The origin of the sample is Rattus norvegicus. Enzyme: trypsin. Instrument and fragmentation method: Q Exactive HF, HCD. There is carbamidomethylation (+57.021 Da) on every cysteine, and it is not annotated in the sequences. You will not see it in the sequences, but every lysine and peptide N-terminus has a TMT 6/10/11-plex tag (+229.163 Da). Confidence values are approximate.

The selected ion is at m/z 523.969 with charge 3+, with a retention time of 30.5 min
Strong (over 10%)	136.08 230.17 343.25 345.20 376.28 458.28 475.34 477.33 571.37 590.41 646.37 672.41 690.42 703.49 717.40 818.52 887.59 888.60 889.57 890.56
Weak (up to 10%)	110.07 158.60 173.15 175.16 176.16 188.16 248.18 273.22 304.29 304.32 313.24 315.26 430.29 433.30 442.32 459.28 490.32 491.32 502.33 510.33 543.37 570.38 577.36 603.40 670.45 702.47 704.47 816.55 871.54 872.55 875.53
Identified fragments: {"y1": 376.28, "y2": 475.34, "y3": 603.40, "y4": 690.42, "b1": 343.25, "b2": 430.29, "b4": 646.37, "b5": 717.40, "a1": 315.26, "imm Y": 136.08, "cleaved tag": 230.17}
Peptide call: LSSEAYSQVK
Conf.: almost certain, 99%
PTMs: only the fixed ones
Explained intensity: 38%
Bonds covered: 8 of 9
Taxon: Rattus norvegicus
Observed mass: 1568.885 Da
Order not fixed by the main ion series: S3-E4